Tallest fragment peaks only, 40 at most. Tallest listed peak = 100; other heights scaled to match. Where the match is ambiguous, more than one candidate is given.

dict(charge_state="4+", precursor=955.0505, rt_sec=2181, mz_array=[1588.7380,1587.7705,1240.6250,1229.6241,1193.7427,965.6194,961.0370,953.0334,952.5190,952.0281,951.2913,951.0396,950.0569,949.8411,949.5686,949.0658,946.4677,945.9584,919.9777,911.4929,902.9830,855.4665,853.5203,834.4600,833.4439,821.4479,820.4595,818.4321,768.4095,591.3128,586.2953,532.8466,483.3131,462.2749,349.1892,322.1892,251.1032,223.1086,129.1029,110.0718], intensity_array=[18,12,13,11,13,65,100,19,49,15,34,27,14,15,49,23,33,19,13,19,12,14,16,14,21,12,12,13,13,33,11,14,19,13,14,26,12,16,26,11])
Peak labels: {"965.6194": "y9", "483.3131": "y9^2", "532.8466": "y10^2 +V", "1193.7427": "y11 +E", "949.0658": "y18^2", "911.4929": "b17^2", "961.0370": "b18^2 +V", "129.1029": "y1-18", "902.9830": "b17-17^2", "952.0281": "b18-18^2", "952.5190": "b18-17^2", "349.1892": "internal-PPPG", "462.2749": "internal-PPPGL", "591.3128": "internal-PPPGLE", "110.0718": "imm. H", "949.5686": "y18^2 isotope"}
Call: QGNKLVLSVGYSHPVEIVPPPGLEIEVPAPNKIVVK (confidence 0.60)
Precursor neutral mass: 3816.173 Da

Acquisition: The sample was prepared from Desulfofundulus sp. TPOSR. Conditions of this sample: strain: TPOSR (DSM 110707); genome: GCF_011393055.1; material: cells; treatment: lactate (20 mM) as electron donor; time: mid-exponential phase. The sample was digested using trypsin. Mass spectrometer: Orbitrap Exploris 480. Fragmentation method: HCD.